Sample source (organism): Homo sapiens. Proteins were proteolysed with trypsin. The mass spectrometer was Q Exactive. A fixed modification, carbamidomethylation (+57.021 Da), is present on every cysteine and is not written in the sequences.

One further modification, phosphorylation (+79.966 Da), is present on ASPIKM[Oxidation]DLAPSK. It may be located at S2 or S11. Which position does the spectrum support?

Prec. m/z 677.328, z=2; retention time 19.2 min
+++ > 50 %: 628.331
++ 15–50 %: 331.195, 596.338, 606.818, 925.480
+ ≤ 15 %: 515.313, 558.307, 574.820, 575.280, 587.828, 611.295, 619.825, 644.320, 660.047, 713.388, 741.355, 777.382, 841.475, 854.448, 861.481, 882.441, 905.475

When tested against y3 at 331.195, y10²⁺ at 558.307 and y8 at 905.475, the placement at S2 holds and the placement at S11 does not. site: S2 | peptide: AS[Phospho]PIKM[Oxidation]DLAPSK.

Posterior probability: 99%
Ion assignments: 331.20 = y3 | 515.31 = y5 | 777.38 = y7 | 905.48 = y8 | 558.31 = y10²⁺ | 841.48 = y8-CH4SO | 741.36 = b7-H3PO4 | 854.45 = b8-H3PO4 | 925.48 = b9-H3PO4 | 628.33 = parent-H3PO4²⁺